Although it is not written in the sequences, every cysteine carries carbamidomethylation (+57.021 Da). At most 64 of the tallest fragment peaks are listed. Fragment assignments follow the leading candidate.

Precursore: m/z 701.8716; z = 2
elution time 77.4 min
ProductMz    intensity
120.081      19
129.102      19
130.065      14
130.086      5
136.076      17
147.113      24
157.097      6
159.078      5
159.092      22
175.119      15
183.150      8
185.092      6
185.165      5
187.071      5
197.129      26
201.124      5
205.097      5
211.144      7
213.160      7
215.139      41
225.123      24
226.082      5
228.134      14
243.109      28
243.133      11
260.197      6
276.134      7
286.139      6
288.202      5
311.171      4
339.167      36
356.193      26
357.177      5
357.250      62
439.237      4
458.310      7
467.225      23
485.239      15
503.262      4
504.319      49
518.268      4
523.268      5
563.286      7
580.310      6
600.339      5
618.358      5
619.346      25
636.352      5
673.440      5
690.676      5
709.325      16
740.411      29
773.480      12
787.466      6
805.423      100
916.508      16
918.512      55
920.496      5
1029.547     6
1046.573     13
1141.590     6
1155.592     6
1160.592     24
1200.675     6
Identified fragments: y1 (147.113), y2 (260.197), y3 (357.250), y4 (504.319), y5 (619.346), y6 (805.423), y7 (918.512), y8 (1046.573), b2 (243.133), b3 (357.177), b4 (485.239), y1-H2O (129.102), y1-NH3 (130.086), y8-NH3 (1029.547), b2-H2O (225.123), b3-H2O (339.167), b4-H2O (467.225), b5-H2O (580.310), a2 (215.139), int(PI-CO) (183.150), int(PI) (211.144), int(LN) (228.134), int(NQ) (243.109), int(LNQ) (356.193), immonium F (120.081), immonium W (159.092)
Candidate: ELNQIWDFPIK (confidence 99%)
Modified residues: none | Theoretical neutral mass: 1401.7293 Da | Mass error: -0.4 ppm | Cleavages seen: 9 of 10 | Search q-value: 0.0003 | Measured neutral mass: 1401.729 Da | Cleavage: one end was not made by the enzyme

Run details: Proteins were subjected to digestion with trypsin. Acquisition: HCD on Q Exactive.